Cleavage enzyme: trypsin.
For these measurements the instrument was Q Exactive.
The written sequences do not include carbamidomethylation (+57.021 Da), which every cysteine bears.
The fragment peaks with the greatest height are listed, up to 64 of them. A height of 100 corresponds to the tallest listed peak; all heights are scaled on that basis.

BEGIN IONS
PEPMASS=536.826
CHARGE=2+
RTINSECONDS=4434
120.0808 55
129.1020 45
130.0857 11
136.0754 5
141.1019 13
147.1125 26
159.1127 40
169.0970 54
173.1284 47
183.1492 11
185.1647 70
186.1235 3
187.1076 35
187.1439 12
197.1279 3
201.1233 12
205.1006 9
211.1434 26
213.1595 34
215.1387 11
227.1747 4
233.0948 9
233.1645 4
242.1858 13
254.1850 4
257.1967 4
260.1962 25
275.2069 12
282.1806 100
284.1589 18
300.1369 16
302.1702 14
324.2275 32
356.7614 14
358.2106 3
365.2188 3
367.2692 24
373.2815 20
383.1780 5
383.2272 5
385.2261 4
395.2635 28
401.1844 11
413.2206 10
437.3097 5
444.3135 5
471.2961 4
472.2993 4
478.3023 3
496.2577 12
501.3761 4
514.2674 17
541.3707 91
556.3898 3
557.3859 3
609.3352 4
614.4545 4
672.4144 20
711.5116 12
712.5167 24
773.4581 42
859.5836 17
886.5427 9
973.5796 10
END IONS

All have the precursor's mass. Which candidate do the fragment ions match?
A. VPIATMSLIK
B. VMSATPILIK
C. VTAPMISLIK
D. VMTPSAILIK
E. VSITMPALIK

Answer: E
b and y ions matched: 5 for A, 4 for B, 5 for C, 4 for D and 10 for E.

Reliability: confident, 99%
Fragment assignments: y_1-H2O = 129.1020; y_1-NH3 = 130.0857; y_1 = 147.1125; a_2 = 159.1127; b_2-H2O = 169.0970; SI-CO internal = 173.1284; b_2 = 187.1076; IT-CO internal = 187.1439; IT-H2O internal = 197.1279; SI internal = 201.1233; TM-CO internal = 205.1006; IT internal = 215.1387; LI internal = 227.1747; TM internal = 233.0948; y_2-H2O = 242.1858; y_2 = 260.1962; b_3-H2O = 282.1806; SIT-H2O internal = 284.1589; MPA internal = 300.1369; SIT internal = 302.1702; y_3 = 373.2815; b_4-H2O = 383.2272; PALI internal = 395.2635; TMPA internal = 401.1844; MPAL internal = 413.2206; y_4 = 444.3135; b_5-H2O = 514.2674; y_5 = 541.3707; y_6 = 672.4144; y_7 = 773.4581; y_8 = 886.5427; y_9 = 973.5796